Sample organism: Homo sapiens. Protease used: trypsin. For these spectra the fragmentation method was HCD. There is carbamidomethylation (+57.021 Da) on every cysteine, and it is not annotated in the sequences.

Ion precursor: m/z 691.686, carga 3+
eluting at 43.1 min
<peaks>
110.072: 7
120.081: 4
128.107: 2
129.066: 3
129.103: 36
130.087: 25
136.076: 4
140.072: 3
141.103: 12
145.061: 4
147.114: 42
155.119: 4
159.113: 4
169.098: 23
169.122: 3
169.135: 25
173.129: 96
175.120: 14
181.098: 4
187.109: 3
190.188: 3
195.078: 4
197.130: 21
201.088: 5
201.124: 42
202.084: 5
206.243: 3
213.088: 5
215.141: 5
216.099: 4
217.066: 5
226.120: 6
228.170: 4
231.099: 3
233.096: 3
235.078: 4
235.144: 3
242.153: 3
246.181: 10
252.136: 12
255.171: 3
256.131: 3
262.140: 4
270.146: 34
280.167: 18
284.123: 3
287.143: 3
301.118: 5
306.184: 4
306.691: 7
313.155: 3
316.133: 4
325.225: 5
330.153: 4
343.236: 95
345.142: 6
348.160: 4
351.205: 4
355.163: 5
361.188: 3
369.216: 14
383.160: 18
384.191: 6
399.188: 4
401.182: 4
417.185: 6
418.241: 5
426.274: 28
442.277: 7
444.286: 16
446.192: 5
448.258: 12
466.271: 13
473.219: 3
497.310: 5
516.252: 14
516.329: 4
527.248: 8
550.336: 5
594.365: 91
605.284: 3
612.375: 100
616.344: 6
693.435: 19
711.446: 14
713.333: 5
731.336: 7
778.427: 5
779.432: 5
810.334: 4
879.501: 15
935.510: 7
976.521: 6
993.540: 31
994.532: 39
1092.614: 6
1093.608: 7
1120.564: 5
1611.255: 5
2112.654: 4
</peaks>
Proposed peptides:
1. SLMSVSGAETVNGEVPATPVK | 0.90
Mods: none | Matched intensity: 74% | Bonds covered: 7 of 20 | Organism: Homo sapiens | Residues whose order the peaks leave open: S1-L2, M3-E14, P16-A17
Interpreted peaks: 147.114 y1 +K | 246.181 y2 +V | 343.236 y3 +P | 444.286 y4 +T | 612.375 y6 +PA | 306.691 y6^2+ | 711.446 y7 +V | 201.124 b2 +SL | 129.103 y1-18 | 130.087 y1-17 | 325.225 y3-18 | 426.274 y4-18 | 497.310 y5-18 | 594.365 y6-18 | 693.435 y7-18 | 879.501 y9-18 | 993.540 y10-18 | 994.532 y10-17 | 1092.614 y11-18 | 173.129 a2 | 129.066 int(GA) | 141.103 int(PA-28) | 145.061 int(SG) | 159.113 int(SV-28) | 169.098 int(PA) | 169.135 int(VP-28) | 187.109 int(SV) | 197.130 int(VP) | 201.088 int(AE) | 213.088 int(ET-18) | 216.099 int(SGA) | 231.099 int(ET) | 252.136 int(PAT-18) | 270.146 int(PAT) | 301.118 int(NGE) | 345.142 int(SGAE) | 369.216 int(VPAT) | 466.271 int(PATPV) | 1093.608 y11-18 iso1